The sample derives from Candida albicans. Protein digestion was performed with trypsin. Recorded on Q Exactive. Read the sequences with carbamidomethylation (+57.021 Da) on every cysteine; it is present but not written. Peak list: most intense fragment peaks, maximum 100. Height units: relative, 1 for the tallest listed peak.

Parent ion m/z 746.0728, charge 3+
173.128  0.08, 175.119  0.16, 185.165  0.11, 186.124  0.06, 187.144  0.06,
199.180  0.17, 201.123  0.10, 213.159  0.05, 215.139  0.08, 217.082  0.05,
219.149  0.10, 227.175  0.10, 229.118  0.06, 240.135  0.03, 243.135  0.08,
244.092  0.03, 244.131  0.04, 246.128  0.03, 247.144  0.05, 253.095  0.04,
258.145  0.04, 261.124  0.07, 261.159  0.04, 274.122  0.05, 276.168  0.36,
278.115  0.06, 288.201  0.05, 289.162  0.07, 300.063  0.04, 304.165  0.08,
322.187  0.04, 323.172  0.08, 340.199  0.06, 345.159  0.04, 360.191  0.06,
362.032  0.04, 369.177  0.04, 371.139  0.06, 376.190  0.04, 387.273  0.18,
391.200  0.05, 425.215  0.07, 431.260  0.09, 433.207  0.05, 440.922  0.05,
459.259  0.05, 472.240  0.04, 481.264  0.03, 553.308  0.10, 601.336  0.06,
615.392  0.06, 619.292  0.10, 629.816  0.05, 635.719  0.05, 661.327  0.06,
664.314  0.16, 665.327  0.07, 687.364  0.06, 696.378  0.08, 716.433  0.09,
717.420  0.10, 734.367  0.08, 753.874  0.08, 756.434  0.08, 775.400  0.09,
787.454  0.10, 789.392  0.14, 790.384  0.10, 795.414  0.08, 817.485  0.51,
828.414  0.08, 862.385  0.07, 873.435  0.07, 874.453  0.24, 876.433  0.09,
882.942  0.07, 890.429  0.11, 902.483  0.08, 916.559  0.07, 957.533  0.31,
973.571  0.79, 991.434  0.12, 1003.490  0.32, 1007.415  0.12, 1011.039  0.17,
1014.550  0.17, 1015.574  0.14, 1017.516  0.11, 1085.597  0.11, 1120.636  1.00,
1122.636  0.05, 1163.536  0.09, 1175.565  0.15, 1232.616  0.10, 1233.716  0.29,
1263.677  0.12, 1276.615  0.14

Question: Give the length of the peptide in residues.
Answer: Number of residues: 20.

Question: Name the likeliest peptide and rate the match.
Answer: SKGNYNPNKLFGVTTLDVLR [0.99]

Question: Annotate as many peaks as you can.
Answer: y10+ 1120.636, y9+ 973.571, y7+ 817.485, b9+ 1003.490, y11+ 1233.716, y3+ 387.273, y18++ 1011.039, y1+ 175.119, b6+ 664.314, y6+ 716.433, FGV internal 304.165, y8+ 916.559, PNK internal 340.199, y5+ 615.392, y2+ 288.201, GVT internal 258.145, GVT-H2O internal 240.135

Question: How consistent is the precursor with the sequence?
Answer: Calc. m/z 746.0743, error -2.1 ppm.

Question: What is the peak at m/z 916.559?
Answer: The peak at m/z 916.559 is the ion y8+, which here means the last 8 residues (VTTLDVLR), charge 1+.